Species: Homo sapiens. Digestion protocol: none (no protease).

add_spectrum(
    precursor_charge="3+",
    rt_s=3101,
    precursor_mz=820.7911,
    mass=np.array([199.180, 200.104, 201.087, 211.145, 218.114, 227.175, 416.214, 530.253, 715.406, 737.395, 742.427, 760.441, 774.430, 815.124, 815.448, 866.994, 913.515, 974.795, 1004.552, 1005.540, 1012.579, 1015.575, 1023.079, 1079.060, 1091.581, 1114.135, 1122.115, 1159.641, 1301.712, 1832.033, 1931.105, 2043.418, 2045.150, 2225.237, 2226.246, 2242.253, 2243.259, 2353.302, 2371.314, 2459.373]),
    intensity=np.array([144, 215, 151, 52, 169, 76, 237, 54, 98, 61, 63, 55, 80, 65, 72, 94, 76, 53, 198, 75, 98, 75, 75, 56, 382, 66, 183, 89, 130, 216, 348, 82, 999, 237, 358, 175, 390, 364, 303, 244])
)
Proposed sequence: ILYDRNTKSPLFVGKVVNPTQA (confidence 99%)
Mods: none | Theoretical neutral mass: 2459.3536 Da | Mass error: -0.9 ppm | Explained intensity: 83% | Bonds covered: 12 of 21 | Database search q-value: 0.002 | Order taken from the database: Y3-K8, P10-L11, G14-K15, P19-T20
Peak labels:
  199.180 a2
  200.104 y2-H2O
  201.087 y2-NH3
  211.145 internal-PL
  218.114 y2
  227.175 b2
  416.214 y4
  530.253 y5
  774.430 b13^2
  815.124 parent-NH3^3
  866.994 b15^2
  913.515 y9
  1004.552 b8
  1012.579 y10
  1023.079 b18^2
  1091.581 b9
  1122.115 b20^2
  1159.641 y11
  1301.712 b11
  1832.033 b16
  1931.105 b17
  2045.150 b18
  2225.237 b20-H2O
  2226.246 b20-NH3
  2243.259 b20
  2353.302 b21-H2O
  2371.314 b21